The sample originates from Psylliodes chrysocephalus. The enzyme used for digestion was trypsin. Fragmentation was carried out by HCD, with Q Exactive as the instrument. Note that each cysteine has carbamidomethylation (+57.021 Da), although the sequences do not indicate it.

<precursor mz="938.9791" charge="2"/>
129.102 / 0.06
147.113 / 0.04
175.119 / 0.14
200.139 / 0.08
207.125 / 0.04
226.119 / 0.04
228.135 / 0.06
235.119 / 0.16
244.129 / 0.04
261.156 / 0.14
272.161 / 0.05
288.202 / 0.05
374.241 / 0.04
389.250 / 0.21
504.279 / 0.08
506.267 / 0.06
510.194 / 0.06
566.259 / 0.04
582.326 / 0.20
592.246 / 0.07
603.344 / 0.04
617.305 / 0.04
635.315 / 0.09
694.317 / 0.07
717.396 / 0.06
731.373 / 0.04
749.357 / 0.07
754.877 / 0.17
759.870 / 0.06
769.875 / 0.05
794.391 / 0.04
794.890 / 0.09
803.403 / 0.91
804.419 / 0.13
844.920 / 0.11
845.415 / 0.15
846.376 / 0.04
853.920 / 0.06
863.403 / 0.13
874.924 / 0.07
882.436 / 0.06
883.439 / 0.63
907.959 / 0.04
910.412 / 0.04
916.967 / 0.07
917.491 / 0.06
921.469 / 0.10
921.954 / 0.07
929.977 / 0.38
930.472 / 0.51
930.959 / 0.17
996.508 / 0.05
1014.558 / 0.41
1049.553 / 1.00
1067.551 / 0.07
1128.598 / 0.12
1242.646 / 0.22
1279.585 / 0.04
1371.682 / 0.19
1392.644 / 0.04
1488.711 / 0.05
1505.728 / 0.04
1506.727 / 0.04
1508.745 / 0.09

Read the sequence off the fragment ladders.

The precursor is at m/z 938.9791, its charge is 2+, and its neutral mass is 1875.944 Da.

y series | from C-terminus | start H2O + H+ (19.018):
y1 175.119: +156.101 = R
y2 288.202: +113.083 = L/I
y3 389.250: +101.048 = T
y4 504.279: +115.029 = D
y5 603.344: +99.065 = V
y6 717.396: +114.052 = N
y7 804.419: +87.023 = S
y8 917.491: +113.072 = L/I
y9 1014.558: +97.067 = P
y10 1128.598: +114.040 = N
y11 1242.646: +114.048 = N
y12 1371.682: +129.036 = E
y13 1508.745: +137.063 = H
Beyond the last y ion, up to the whole peptide (MH+): 368.21 = residues left unassigned

The b ions, taken from the N-terminus, build up from a proton (1.007):
b? 272.161: +271.154 = residues left unassigned
b? 506.267: +234.106 = a gap that may be A + Y, or F + S, or H + P (this step gives no order)
b? 635.315: +129.048 = E
b? 749.357: +114.042 = N
b? 863.403: +114.046 = N
b? 1488.711: +625.308 = residues left unassigned
Subtracting water and the last b ion from MH+: 370.23 = residues left unassigned

b 272.161 plus y 1508.745 differs from the neutral mass plus two protons by 97.05 = P

Combined: [271.154 Da]PHENNPLSNVDTLR. These steps give only the mass of each gap. I and L are not distinguished.

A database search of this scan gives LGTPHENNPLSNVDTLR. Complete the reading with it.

LGT accounts for the 271.154 gap (calc. 271.153).
The whole peptide comes to 1875.944 Da, against 1875.944 measured.

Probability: 0.99
Explained peaks:
175.119 y1
207.125 int(PH-CO)
235.119 int(PH)
272.161 b3
288.202 y2
389.250 y3
504.279 y4
506.267 b5
592.246 int(PHENN)
603.344 y5
617.305 b6-H2O
635.315 b6
717.396 y6
749.357 b7
754.877 y13(2+)
794.391 y14-H2O(2+)
794.890 y14-NH3(2+)
803.403 y14(2+)
804.419 y7
844.920 y15-H2O(2+)
845.415 y15-NH3(2+)
846.376 b8-NH3
853.920 y15(2+)
863.403 b8
882.436 y16(2+)
917.491 y8
929.977 precursor-H2O(2+)
930.472 precursor-NH3(2+)
1014.558 y9
1128.598 y10
1242.646 y11
1371.682 y12
1488.711 b14
1508.745 y13